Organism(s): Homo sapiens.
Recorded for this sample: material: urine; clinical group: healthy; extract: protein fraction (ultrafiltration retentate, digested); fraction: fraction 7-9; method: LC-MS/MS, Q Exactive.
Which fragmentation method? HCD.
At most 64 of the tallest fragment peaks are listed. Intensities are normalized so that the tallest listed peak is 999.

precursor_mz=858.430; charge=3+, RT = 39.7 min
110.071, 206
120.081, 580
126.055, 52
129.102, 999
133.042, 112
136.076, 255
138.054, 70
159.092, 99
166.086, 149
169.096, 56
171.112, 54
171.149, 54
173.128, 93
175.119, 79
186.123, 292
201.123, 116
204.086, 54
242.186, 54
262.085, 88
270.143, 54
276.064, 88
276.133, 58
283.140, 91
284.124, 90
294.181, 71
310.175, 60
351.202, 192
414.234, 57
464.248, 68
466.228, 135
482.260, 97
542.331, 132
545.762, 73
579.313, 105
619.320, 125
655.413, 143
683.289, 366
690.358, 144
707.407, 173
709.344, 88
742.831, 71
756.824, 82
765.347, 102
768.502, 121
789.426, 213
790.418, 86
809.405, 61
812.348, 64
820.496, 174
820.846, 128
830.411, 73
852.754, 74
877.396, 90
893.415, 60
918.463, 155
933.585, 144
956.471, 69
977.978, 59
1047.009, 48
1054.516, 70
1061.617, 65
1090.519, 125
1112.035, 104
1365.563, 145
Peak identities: 166.086 [y1 +F], 294.181 [y2 +K], 351.202 [y3 +G], 466.228 [y4 +D], 579.313 [y5 +L], 707.407 [y6 +K], 820.496 [y7 +L], 933.585 [y8 +L], 977.978 [y17²⁺], 482.260 [b4], 619.320 [b5 +H], 690.358 [b6 +A], 789.426 [b7 +V], 918.463 [b8 +E], 1090.519 [b10 +GD], 545.762 [b10²⁺], 1365.563 [b12 +C[Carbamidomethyl]D], 683.289 [b12²⁺], 756.824 [b13²⁺ +F], 820.846 [b14²⁺ +Q], 877.396 [b15²⁺ +L], 1054.516 [b18²⁺ +LKL], 1112.035 [b19²⁺ +D], 464.248 [b4-H2O], 812.348 [b14-NH3²⁺], 852.754 [precursor-NH3³⁺], 171.112 [AV internal], 186.123 [GK internal], 242.186 [LK internal], 276.064 [DC[Carbamidomethyl] internal], 276.133 [FQ internal], 414.234 [KLDG internal], 110.071 [imm. H], 120.081 [imm. F], 133.042 [imm. C(cam)]
Peptide: [Gln->pyro-Glu]-QLKEHAVEGDC[Carbamidomethyl]DFQLLKLDGKF
ID confidence: 0.99
Modified residues: cyclisation to pyroglutamate on the N-terminus and carbamidomethylation on C11
Chemical formula: C115H177N29O36S
Calculated mass: 2572.2632 Da
Explained intensity: 58%
Cleavages seen: 16 of 21
Protein: Alpha-2-HS-glycoprotein (AHSG, P02765)
Organism: Homo sapiens